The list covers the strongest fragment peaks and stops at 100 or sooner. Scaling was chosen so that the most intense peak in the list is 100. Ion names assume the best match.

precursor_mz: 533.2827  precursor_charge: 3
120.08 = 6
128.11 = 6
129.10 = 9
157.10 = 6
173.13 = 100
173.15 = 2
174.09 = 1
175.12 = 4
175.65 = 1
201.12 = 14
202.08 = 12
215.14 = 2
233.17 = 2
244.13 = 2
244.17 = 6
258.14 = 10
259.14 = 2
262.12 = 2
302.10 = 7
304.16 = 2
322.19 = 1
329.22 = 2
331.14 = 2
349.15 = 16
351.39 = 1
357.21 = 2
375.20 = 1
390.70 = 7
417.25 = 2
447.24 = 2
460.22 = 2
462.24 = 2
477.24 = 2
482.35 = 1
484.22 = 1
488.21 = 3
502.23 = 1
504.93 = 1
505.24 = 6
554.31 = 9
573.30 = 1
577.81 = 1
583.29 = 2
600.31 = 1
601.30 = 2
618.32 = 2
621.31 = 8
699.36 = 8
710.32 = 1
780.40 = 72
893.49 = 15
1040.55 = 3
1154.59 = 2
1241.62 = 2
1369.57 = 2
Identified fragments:
y1 +R 175.12
y2 +E 304.16
y3 +L 417.25
y4 +H 554.31
y6 +PE 780.40
y6++ 390.70
y7 +L 893.49
y7++ 447.24
y8 +F 1040.55
y9 +N 1154.59
y9++ 577.81
y10 +S 1241.62
y10++ 621.31
y12++ +GV 699.36
b2 +SI 201.12
b3 +G 258.14
b4 +V 357.21
a2 173.13
a4 329.22
int. GV-CO 129.10
int. GV 157.10
int. SN-CO 174.09
int. SN 202.08
int. GVS 244.13
int. NF 262.12
int. SNF-H2O 331.14
int. SNF 349.15
int. NFL 375.20
int. LPEH 477.24
imm. F 120.08
Match: SIGVSNFLPEHLER (prob. 0.99)
Chemical formula: C71H112N20O22
Error: +0.2 ppm
Bonds covered: 11 of 13
Order not fixed by the main ion series: S1-I2, P9-E10

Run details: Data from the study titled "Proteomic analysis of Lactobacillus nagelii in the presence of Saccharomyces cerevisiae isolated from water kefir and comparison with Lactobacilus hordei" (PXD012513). Experimental condition: organism: Liquorilactobacillus hordei; strain: TMW 1.1822; material: whole culture cells; treatment: none (single culture); time: 10 hour; medium: water kefir medium. The protease here was trypsin. The peptide ions were fragmented by HCD; the mass spectrometer was Q Exactive HF.